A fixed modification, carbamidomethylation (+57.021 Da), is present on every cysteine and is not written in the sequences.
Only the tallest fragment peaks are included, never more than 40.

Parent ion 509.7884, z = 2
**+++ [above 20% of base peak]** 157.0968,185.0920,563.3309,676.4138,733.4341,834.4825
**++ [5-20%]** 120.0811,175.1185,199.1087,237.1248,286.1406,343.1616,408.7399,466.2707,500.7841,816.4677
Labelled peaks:
563.3309 y5
733.4341 y7
834.4825 y8
157.0968 a2
185.0920 b2
676.4138 y6
466.2707 y9(2+)
175.1185 y1
120.0811 imm F
343.1616 b4
500.7841 parent-H2O(2+)
408.7399 y8-H2O(2+)
286.1406 b3
199.1087 int. PT
816.4677 y8-H2O
Ranked matches:
* SPTGIGAFIR | 99%
Mods: none
Chemical formula: C46H75N13O13
Precursor error: +1.5 ppm
Cleavages seen: 6 of 9
Source protein: 40S ribosomal protein S19 (BV898_12575, A0A1W0WD98)
Location: 68-77
Species: Hypsibius exemplaris

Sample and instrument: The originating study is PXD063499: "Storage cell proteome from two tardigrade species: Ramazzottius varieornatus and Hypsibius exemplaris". Species in the dataset: Ramazzottius varieornatus and Hypsibius exemplaris. The sample: material: storage cells; treatment: starved 48 h. The digest was prepared with trypsin. Instrument = Orbitrap Exploris 480; fragmentation = HCD.